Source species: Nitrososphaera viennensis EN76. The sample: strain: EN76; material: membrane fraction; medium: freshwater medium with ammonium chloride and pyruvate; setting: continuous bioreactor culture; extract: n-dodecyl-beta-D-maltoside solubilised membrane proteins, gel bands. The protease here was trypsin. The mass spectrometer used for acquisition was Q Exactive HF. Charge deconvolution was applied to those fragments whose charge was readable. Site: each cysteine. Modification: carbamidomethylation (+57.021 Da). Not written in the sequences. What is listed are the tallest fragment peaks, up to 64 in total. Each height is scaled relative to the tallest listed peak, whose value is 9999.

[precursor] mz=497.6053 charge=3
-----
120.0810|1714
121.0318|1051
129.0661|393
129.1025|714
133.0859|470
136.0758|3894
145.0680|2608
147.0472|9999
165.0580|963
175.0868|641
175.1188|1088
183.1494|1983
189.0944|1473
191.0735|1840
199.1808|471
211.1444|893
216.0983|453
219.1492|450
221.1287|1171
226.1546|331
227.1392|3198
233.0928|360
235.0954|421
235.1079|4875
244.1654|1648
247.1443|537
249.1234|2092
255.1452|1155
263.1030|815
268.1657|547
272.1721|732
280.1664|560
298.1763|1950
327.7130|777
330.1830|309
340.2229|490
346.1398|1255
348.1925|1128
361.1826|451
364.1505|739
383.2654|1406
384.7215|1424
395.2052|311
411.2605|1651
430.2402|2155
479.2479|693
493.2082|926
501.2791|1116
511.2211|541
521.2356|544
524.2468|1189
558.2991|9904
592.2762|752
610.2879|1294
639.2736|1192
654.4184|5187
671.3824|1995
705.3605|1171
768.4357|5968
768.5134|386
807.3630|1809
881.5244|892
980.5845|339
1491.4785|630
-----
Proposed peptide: DFTFVLPIGASAPR
P(correct): 0.99
Lower-ranked matches: nothing close
Error: +0.8 ppm | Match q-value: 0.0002 | Protein's organism: Nitrososphaera viennensis | Observed mass: 1489.794 Da
Fragment ions: 120.0810 imm. F, 129.0661 internal GA, 175.1188 y1, 183.1494 internal LP-CO, 211.1444 internal LP, 216.0983 internal GAS, 219.1492 internal FV-CO, 221.1287 internal FT-CO, 235.1079 a2, 247.1443 internal FV, 249.1234 internal FT, 255.1452 y2-NH3, 263.1030 b2, 268.1657 internal PIG, 272.1721 y2, 330.1830 internal TFV-H2O, 346.1398 b3-H2O, 348.1925 internal TFV, 364.1505 b3, 384.7215 y8++, 430.2402 y4, 493.2082 b4-H2O, 501.2791 y5, 511.2211 b4, 558.2991 y6, 592.2762 b5-H2O, 610.2879 b5, 671.3824 y7, 705.3605 b6-H2O, 768.4357 y8, 881.5244 y9, 980.5845 y10